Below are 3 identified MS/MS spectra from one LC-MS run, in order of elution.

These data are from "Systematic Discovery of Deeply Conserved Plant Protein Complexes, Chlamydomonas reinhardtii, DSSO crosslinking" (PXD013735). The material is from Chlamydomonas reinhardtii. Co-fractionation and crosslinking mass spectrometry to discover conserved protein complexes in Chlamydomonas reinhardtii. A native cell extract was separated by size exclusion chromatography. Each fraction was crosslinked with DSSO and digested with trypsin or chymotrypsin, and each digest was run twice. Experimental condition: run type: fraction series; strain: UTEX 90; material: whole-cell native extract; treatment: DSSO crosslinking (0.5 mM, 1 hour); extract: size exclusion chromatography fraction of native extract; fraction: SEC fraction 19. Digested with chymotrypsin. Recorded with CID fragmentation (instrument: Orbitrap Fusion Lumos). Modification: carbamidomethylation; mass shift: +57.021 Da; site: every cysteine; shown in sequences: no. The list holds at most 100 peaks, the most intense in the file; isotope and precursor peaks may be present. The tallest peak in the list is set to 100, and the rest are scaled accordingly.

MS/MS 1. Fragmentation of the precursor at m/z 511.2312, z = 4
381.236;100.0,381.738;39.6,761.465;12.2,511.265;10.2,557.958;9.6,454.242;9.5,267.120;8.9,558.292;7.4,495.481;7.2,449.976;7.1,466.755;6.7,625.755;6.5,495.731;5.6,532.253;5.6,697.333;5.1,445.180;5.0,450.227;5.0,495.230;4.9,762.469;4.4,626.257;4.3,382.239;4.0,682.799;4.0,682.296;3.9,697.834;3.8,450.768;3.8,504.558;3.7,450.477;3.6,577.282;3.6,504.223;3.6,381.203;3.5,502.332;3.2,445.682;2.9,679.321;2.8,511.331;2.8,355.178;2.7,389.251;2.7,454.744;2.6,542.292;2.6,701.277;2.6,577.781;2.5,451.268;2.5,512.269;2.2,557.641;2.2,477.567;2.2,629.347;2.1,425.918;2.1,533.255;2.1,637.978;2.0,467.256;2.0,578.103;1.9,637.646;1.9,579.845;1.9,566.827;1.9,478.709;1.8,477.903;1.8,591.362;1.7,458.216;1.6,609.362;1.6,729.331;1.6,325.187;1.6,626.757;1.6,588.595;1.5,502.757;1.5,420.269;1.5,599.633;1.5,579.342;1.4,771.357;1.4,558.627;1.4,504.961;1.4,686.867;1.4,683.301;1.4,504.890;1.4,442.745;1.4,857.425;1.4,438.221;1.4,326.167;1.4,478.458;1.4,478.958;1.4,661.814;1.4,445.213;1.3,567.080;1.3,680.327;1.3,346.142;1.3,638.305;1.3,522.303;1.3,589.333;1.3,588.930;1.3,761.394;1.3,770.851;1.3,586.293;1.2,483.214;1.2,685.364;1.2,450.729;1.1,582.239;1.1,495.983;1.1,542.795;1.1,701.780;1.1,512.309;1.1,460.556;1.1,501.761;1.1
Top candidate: RIM[Oxidation]DFLSHHPESCHM[Oxidation]L
Reliability: good, 90%
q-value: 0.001
Interpreted peaks:
445.180 y7++
445.682 y7++ M+1
460.556 b11+++
495.230 p-CH4SO++++
495.481 p-CH4SO++++ M+1
495.731 p-CH4SO++++ M+2
495.983 p-CH4SO++++ M+3
504.223 y12+++
504.558 y12+++ M+1
504.890 y12+++ M+2
532.253 b4
533.255 b4 M+1
577.282 b9++
577.781 b9++ M+1
582.239 y9++
588.595 b14+++
588.930 b14+++ M+1
625.755 y10++
626.257 y10++ M+1
626.757 y10++ M+2
679.321 b5
680.327 b5 M+1
682.296 y11++
682.799 y11++ M+1
683.301 y11++ M+2

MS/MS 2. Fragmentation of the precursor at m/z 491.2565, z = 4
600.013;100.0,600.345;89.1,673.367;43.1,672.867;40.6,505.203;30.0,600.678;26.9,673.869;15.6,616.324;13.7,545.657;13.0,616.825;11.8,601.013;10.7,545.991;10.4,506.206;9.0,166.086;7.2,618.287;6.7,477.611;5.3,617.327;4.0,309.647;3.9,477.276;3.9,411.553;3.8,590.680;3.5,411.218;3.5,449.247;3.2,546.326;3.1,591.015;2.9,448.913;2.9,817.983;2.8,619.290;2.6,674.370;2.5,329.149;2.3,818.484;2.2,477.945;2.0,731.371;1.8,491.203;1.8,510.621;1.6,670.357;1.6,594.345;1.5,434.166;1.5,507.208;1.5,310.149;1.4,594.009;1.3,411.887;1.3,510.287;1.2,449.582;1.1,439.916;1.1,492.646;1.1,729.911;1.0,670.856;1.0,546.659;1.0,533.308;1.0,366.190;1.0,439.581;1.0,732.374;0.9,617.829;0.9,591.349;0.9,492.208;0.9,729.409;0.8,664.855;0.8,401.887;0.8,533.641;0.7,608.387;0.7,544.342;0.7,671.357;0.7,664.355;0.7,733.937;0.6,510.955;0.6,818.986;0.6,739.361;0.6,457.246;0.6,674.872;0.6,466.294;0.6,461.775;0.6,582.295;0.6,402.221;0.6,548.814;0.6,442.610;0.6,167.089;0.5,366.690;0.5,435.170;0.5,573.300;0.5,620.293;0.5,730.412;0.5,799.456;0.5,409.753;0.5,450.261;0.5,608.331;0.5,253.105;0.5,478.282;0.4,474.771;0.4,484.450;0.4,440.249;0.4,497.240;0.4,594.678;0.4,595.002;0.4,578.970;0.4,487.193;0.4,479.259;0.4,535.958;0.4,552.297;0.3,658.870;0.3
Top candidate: VEEPRHIEIQIIADHY
Reliability: good, 90%
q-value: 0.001 | Species: Chlamydomonas reinhardtii
Interpreted peaks:
253.105 y4++
309.647 y5++
310.149 y5++ M+1
366.190 y6++
366.690 y6++ M+1
411.218 b10+++
411.553 b10+++ M+1
411.887 b10+++ M+2
434.166 y3
435.170 y3 M+1
448.913 b11+++
449.247 b11+++ M+1
449.582 b11+++ M+2
487.193 y4-H2O
505.203 y4
506.206 y4 M+1
507.208 y4 M+2
510.287 b13+++
510.621 b13+++ M+1
510.955 b13+++ M+2
552.297 b9++
616.324 b10++
616.825 b10++ M+1
617.327 b10++ M+2
617.829 b10++ M+3
618.287 y5
619.290 y5 M+1
620.293 y5 M+2
664.355 b11-NH3++
664.855 b11-NH3++ M+1
672.867 b11++
673.367 b11++ M+1
673.869 b11++ M+2
674.370 b11++ M+3
729.409 b12++
729.911 b12++ M+1
730.412 b12++ M+2
731.371 y6
732.374 y6 M+1

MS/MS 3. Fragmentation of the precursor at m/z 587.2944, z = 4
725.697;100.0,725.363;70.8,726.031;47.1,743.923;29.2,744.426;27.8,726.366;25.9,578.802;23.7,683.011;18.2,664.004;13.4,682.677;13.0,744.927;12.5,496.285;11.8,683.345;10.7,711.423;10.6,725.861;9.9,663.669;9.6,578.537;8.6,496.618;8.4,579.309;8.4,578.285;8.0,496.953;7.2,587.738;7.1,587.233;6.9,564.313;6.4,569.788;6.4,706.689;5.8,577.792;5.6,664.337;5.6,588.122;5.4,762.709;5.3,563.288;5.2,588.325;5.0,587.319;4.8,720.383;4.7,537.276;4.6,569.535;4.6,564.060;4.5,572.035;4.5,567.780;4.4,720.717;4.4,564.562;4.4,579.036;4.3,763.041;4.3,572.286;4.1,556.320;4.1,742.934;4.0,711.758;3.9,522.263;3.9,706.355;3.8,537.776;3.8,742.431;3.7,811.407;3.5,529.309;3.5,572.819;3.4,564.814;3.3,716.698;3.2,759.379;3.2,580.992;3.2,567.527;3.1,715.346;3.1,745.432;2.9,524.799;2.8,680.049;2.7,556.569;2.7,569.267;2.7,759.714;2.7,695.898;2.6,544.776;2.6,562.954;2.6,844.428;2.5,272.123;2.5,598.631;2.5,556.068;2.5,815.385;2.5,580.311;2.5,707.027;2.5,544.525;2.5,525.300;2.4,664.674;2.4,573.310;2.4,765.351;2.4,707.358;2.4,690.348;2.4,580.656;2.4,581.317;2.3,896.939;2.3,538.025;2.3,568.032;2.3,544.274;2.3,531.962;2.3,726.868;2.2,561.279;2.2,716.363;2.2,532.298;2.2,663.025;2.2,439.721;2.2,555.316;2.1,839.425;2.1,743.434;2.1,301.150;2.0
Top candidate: ATGAGPVDNLAAHLKDPWHVNY
Reliability: firm, 99%
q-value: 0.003 | Species: Chlamydomonas reinhardtii
Interpreted peaks:
301.150 b4
544.274 y20++++
544.525 y20++++ M+1
544.776 y20++++ M+2
569.535 y21++++
569.788 y21++++ M+1
577.792 y9-NH3++
663.669 y17+++
664.004 y17+++ M+1
664.337 y17+++ M+2
664.674 y17+++ M+3
682.677 y18+++
683.011 y18+++ M+1
683.345 y18+++ M+2
690.348 y11++
706.355 y19+++
706.689 y19+++ M+1
707.027 y19+++ M+2
707.358 y19+++ M+3
725.363 y20+++
725.697 y20+++ M+1
726.031 y20+++ M+2
726.366 y20+++ M+3
765.351 b9-H2O
815.385 y6
839.425 y14++
896.939 y15++